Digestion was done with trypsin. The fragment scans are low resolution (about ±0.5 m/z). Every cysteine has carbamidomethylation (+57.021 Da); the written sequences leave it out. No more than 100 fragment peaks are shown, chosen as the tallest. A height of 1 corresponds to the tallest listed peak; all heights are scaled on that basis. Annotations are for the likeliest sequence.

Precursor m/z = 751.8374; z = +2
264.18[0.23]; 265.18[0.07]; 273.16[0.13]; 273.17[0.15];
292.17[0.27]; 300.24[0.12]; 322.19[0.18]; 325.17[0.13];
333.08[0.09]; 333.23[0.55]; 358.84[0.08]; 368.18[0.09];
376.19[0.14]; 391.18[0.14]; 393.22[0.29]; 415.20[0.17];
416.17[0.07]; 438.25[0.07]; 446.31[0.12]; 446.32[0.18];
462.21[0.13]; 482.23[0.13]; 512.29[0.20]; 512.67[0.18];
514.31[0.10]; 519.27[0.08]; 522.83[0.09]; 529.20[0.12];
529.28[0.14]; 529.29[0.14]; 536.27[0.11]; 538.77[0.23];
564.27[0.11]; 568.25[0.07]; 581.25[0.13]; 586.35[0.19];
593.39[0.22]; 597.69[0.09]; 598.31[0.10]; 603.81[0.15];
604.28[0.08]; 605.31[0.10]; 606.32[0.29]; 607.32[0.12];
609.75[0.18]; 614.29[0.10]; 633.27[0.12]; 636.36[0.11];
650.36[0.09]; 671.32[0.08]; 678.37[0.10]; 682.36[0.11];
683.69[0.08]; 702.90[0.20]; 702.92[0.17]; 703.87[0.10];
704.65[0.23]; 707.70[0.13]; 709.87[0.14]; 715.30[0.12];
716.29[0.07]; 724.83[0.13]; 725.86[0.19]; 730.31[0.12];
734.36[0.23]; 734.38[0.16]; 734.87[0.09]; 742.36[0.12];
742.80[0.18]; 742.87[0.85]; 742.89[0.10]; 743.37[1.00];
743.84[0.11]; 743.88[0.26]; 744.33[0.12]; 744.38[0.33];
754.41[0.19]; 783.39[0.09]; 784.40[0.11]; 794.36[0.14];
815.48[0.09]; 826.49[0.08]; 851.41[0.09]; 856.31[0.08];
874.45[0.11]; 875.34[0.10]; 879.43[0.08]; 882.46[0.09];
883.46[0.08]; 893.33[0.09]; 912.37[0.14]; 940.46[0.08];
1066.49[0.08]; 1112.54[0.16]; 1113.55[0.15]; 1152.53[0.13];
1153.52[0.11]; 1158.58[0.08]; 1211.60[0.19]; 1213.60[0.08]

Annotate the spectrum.
m/z 264.18: a2
m/z 292.17: b2
m/z 333.23: y2
m/z 376.19: b3-NH3
m/z 393.22: b3
m/z 446.32: y3
m/z 536.27: a5
m/z 564.27: b5
m/z 593.39: y4
m/z 604.28: b6-NH3
m/z 606.32: y10++
m/z 742.87: prec-H2O++
m/z 882.46: y6
m/z 893.33: b8-NH3
m/z 1152.53: b10-H2O
m/z 1211.60: y10

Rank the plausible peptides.
1) QYTGNGECFLWK (confidence 99%)

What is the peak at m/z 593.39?
The peak at m/z 593.39 belongs to y4, i.e. the last 4 residues (FLWK), charge 1+.